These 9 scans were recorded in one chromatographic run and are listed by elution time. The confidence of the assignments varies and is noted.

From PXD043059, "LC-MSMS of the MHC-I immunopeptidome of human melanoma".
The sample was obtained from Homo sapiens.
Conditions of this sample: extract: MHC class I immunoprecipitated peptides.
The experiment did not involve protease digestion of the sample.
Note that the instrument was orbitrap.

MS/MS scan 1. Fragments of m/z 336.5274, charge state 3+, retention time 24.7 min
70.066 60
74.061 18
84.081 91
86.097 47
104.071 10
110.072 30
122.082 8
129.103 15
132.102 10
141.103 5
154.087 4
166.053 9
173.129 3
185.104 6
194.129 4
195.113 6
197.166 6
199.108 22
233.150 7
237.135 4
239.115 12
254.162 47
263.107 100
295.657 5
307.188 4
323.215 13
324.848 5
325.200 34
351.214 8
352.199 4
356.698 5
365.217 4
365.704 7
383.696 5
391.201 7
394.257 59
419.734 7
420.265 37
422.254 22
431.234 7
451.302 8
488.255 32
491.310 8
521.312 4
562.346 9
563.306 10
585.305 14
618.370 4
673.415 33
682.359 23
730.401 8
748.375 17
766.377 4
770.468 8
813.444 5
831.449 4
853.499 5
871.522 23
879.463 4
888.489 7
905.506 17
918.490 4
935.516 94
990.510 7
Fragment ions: none made
Ranked matches: no peptide assigned
Seems to contain ions of: APRPPPKPM(+15.99)/3 at m/z 336.19, with y1 166.05, y2 263.11, b3 325.20, y3 391.20, b4 422.25, y4 488.26, y5 585.31, y6 682.36, y8 935.52

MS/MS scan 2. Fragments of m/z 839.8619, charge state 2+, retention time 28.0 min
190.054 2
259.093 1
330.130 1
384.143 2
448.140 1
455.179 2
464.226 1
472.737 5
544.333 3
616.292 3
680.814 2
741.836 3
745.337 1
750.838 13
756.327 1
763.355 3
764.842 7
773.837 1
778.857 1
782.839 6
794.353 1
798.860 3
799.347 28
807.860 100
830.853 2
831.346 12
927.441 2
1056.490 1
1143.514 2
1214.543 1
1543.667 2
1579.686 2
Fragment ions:
  544.33 y4
  472.74 y9²⁺
  616.29 y12²⁺
  680.81 y13²⁺
  745.34 y14²⁺
  190.05 b1
  448.14 b3
  773.84 b14²⁺
  927.44 y9-NH3
  464.23 y9-NH3²⁺
  1056.49 y10-NH3
  1143.51 y11-NH3
  1214.54 y12-NH3
  384.14 b3-CH4SO
  455.18 b4-CH4SO
  807.86 parent-CH4SO²⁺
  830.85 parent-H2O²⁺
  831.35 parent-NH3²⁺
Ranked matches:
  (+42.01)-M(+15.99)EEASEGGGNDRVRN (strong)
Chemical formula: C63H103N23O29S | Mass error: +4.7 ppm | Share of listed intensity explained: 67% | Stretches of unproven order: A4-E6, G7-D11, R12-R14

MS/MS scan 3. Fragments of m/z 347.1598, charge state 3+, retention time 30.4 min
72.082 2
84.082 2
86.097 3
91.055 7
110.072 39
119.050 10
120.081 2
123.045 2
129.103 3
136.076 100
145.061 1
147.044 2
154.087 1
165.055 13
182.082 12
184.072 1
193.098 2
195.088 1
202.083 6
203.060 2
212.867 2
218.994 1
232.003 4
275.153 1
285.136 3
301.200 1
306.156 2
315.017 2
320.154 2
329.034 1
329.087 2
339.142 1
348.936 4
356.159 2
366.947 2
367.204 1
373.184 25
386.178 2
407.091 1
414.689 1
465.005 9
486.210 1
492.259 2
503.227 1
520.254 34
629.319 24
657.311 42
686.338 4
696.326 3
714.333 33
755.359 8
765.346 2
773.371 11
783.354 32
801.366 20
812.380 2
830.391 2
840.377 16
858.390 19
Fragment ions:
  182.08 y1
  373.18 b3
  520.25 b4
  657.31 b5
  714.33 b6
  801.37 b7
  858.39 b8
  356.16 b3-NH3
  503.23 b4-NH3
  320.15 b5-H2O²⁺
  696.33 b6-H2O
  783.35 b7-H2O
  840.38 b8-H2O
  492.26 a4
  629.32 a5
  686.34 a6
  773.37 a7
  830.39 a8
  145.06 internal GS
  184.07 internal GSG-H2O
  195.09 internal HG
  202.08 internal GSG
  285.14 internal FH
  339.14 internal HGSG
  110.07 immonium H
  120.08 immonium F
  136.08 immonium Y
Ranked matches:
  RTDFHGSGY (very strong)
Chemical formula: C45H62N14O15 | Mass error: +5.4 ppm | Share of listed intensity explained: 82% | Stretches of unproven order: R1-D3

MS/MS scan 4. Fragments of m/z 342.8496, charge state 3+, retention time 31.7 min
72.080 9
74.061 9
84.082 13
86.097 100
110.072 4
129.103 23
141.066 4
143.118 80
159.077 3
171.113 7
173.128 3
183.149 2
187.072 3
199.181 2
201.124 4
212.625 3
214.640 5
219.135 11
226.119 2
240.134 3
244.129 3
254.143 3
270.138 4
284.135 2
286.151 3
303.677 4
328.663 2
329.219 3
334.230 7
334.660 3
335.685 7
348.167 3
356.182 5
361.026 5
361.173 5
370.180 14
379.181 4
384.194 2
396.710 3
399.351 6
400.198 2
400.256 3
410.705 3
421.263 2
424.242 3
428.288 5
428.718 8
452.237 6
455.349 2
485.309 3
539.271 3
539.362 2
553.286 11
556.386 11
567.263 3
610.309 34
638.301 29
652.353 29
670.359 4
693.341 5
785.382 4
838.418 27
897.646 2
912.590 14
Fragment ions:
  219.14 y2
  670.36 y6
  335.69 y6²⁺
  785.38 y7
  428.72 y8²⁺
  171.11 b2
  201.12 y2-H2O
  652.35 y6-H2O
  384.19 y7-H2O²⁺
  838.42 y8-H2O
  143.12 a2
  159.08 internal AD-CO
  187.07 internal AD
  452.24 internal GRTH
  72.08 immonium V
  74.06 immonium T
  86.10 immonium L/I
  110.07 immonium H
Ranked matches:
  GLADGRTHTV (strong)
Chemical formula: C42H71N15O15 | Mass error: +1.5 ppm | Share of listed intensity explained: 53% | Stretches of unproven order: G1-L2, G5-H8, T9-V10

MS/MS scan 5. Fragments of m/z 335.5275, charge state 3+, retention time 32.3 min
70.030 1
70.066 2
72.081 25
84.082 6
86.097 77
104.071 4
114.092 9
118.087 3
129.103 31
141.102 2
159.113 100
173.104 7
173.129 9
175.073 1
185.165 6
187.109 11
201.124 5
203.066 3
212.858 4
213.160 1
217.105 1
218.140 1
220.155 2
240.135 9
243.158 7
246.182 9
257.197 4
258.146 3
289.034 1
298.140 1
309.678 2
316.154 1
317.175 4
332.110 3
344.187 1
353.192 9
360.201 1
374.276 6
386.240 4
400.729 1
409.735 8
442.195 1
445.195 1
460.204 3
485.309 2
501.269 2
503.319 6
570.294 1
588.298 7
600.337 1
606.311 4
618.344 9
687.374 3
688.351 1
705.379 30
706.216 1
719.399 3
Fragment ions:
  118.09 y1
  246.18 y2
  374.28 y3
  503.32 y4
  618.34 y5
  309.68 y5²⁺
  705.38 y6
  353.19 y6²⁺
  409.74 y7²⁺
  187.11 b2
  485.31 y4-H2O
  243.16 y4-H2O²⁺
  600.34 y5-H2O
  687.37 y6-H2O
  688.35 y6-NH3
  344.19 y6-H2O²⁺
  400.73 y7-H2O²⁺
  159.11 a2
  173.13 internal IS-CO
  175.07 internal SD-CO
  185.17 internal VI-CO
  201.12 internal IS
  203.07 internal SD
  213.16 internal VI
  240.14 internal EK-H2O
  257.20 internal KK
  258.15 internal EK
  332.11 internal SDE
  386.24 internal EKK
  445.20 internal ISDE
  460.20 internal SDEK
  501.27 internal DEKK
  72.08 immonium V
  84.08 immonium K-NH3
  86.10 immonium L/I
Ranked matches:
  SVISDEKKV (very strong)
Chemical formula: C43H77N11O16 | Mass error: +5.7 ppm | Share of listed intensity explained: 80% | Stretches of unproven order: S1-V2

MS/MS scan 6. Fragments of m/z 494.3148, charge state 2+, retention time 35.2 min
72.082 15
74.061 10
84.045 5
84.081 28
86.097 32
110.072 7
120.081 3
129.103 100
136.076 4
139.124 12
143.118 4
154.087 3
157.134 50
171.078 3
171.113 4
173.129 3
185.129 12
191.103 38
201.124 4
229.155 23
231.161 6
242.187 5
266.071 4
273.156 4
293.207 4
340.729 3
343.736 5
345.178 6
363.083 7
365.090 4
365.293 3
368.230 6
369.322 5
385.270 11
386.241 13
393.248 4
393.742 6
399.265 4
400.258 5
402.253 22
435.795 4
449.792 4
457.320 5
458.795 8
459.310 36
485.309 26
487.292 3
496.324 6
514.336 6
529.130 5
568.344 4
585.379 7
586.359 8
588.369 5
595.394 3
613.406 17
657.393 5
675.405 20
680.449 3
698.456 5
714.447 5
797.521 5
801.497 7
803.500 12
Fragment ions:
  191.10 y2
  588.37 y6
  675.41 y7
  803.50 y8
  402.25 y8²⁺
  458.80 y9²⁺
  185.13 b2
  400.26 b4
  585.38 b6
  698.46 b7
  797.52 b8
  399.27 b8²⁺
  449.79 b9²⁺
  657.39 y7-H2O
  393.25 y8-H2O²⁺
  393.74 y8-NH3²⁺
  568.34 b6-NH3
  680.45 b7-H2O
  340.73 b7-H2O²⁺
  157.13 a2
  485.31 parent-H2O²⁺
  173.13 internal VT-CO
  201.12 internal VT
  242.19 internal LK
  273.16 internal KSG
  386.24 internal LKSG
  72.08 immonium V
  74.06 immonium T
  84.08 immonium K-NH3
  86.10 immonium L/I
Ranked matches:
  ALKSGKLVTA (very strong)
Chemical formula: C44H82N12O13 | Mass error: +2.6 ppm | Share of listed intensity explained: 52% | Stretches of unproven order: G5-K6

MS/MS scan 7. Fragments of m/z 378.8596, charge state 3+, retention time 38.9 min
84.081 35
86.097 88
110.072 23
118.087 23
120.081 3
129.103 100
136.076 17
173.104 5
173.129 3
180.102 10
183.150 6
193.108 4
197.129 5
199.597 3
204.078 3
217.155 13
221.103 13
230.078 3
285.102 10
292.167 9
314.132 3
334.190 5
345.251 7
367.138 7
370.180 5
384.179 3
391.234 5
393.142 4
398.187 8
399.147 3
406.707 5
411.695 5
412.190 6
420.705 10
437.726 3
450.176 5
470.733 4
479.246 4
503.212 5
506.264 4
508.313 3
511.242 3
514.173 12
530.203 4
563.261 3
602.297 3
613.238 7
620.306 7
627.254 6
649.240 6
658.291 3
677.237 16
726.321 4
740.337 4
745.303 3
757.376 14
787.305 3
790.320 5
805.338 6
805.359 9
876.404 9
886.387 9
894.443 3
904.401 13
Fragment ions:
  118.09 y1
  217.16 y2
  345.25 y3
  173.13 y3²⁺
  508.31 y4
  437.73 y7²⁺
  511.24 y8²⁺
  398.19 b3
  199.60 b3²⁺
  627.25 b5
  314.13 b5²⁺
  790.32 b6
  479.25 y8-CH4SO²⁺
  197.13 b2-CH4SO
  334.19 b3-CH4SO
  563.26 b5-CH4SO
  726.32 b6-CH4SO
  367.14 internal HND
  391.23 internal YKV
  393.14 internal NDY
  399.15 internal M(+15.99)HN
  506.26 internal DYKV
  514.17 internal M(+15.99)HND
  530.20 internal HNDY
  84.08 immonium K-NH3
  86.10 immonium L/I
  110.07 immonium H
  136.08 immonium Y
Ranked matches:
  LM(+15.99)HNDYKVV (very strong)
Chemical formula: C50H79N13O15S | Mass error: +2.7 ppm | Share of listed intensity explained: 48% | Stretches of unproven order: N4-D5

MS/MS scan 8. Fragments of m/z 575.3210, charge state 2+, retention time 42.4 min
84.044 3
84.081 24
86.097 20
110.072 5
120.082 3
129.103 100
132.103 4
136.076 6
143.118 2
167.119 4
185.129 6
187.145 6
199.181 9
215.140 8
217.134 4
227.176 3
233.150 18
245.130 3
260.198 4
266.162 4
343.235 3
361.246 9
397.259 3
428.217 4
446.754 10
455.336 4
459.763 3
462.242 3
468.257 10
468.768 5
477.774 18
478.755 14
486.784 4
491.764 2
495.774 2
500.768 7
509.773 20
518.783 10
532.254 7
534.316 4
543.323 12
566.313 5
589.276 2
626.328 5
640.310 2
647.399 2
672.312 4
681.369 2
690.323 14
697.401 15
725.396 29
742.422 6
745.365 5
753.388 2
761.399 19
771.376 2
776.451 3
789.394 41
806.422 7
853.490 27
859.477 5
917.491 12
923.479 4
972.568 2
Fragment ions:
  132.10 y1
  233.15 y2
  361.25 y3
  532.25 b4
  589.28 b5
  690.32 b6
  789.39 b7
  917.49 b8
  509.77 b9²⁺
  215.14 y2-H2O
  343.24 y3-H2O
  468.26 b4-CH4SO
  626.33 b6-CH4SO
  672.31 b6-H2O
  725.40 b7-CH4SO
  853.49 b8-CH4SO
  500.77 b9-H2O²⁺
  761.40 a7
  543.32 parent-CH4SO²⁺
  566.31 parent-H2O²⁺
  84.08 immonium K-NH3
  86.10 immonium L/I
Ranked matches:
  RM(+15.99)LDGTVKTI (very strong)
Chemical formula: C48H88N14O16S | Mass error: +4.4 ppm | Share of listed intensity explained: 50% | Stretches of unproven order: R1-D4

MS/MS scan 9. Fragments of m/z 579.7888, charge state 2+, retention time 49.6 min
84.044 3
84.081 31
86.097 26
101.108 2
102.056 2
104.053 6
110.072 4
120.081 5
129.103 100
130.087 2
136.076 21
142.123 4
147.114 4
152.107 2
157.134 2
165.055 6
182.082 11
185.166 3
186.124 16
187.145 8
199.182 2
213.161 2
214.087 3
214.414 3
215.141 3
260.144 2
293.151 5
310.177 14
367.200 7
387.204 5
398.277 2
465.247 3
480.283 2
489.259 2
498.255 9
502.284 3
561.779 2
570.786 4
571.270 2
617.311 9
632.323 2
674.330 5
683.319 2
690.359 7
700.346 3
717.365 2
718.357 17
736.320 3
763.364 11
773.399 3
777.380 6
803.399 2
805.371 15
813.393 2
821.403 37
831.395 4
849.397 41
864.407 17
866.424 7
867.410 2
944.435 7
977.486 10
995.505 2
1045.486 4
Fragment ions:
  182.08 y1
  310.18 y2
  813.39 y6
  944.44 y7
  1045.49 y8
  215.14 b2
  502.28 b4
  617.31 b5
  718.36 b6
  849.40 b7
  977.49 b8
  293.15 y2-NH3
  700.35 b6-H2O
  831.40 b7-H2O
  187.15 a2
  690.36 a6
  821.40 a7
  570.79 parent-H2O²⁺
  571.27 parent-NH3²⁺
  84.08 immonium K-NH3
  86.10 immonium L/I
  101.11 immonium K
  104.05 immonium M
  136.08 immonium Y
Ranked matches:
  LTMRDTMKY (very strong)
Chemical formula: C49H83N13O15S2 | Mass error: +5.0 ppm | Share of listed intensity explained: 50% | Stretches of unproven order: none